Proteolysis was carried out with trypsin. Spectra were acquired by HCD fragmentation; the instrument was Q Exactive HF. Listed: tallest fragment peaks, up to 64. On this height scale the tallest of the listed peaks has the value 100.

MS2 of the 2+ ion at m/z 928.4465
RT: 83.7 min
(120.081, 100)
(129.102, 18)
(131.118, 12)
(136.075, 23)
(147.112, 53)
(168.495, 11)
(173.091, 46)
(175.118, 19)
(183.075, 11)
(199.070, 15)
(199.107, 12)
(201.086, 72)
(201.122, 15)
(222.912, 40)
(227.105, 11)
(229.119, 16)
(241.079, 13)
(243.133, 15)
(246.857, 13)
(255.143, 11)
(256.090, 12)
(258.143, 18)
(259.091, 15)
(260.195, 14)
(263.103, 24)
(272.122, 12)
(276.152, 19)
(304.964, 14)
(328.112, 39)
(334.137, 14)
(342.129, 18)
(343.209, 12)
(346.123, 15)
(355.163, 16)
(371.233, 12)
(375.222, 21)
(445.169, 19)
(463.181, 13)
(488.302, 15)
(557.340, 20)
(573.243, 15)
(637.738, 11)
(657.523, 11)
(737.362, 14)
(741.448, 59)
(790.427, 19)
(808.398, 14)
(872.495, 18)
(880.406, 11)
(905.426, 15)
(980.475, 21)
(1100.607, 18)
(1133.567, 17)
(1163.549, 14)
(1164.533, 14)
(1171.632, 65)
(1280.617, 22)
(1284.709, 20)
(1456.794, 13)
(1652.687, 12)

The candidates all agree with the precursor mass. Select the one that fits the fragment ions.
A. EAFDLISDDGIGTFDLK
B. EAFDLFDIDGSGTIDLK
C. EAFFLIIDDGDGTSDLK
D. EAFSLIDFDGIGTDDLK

Answer: B, EAFDLFDIDGSGTIDLK. The number of matched b and y ions is 6 for A, 9 for B, 4 for C and 4 for D.

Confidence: 0.99
Fragment matches:
120.081	imm F
201.086	b2
147.112	y1
173.091	a2
1280.617	y12
375.222	y3
790.427	y8
445.169	b4-H2O
129.102	y1-H2O
1133.567	y11
488.302	y4
260.195	y2
334.137	AFD internal
463.181	b4
183.075	b2-H2O
Another precursor seems to contribute: AEAETALAEVMPILEAAK (2+, m/z 928.99): b3 272.122, y7 741.448, y11 1171.632, y12 1284.709, y14 1456.794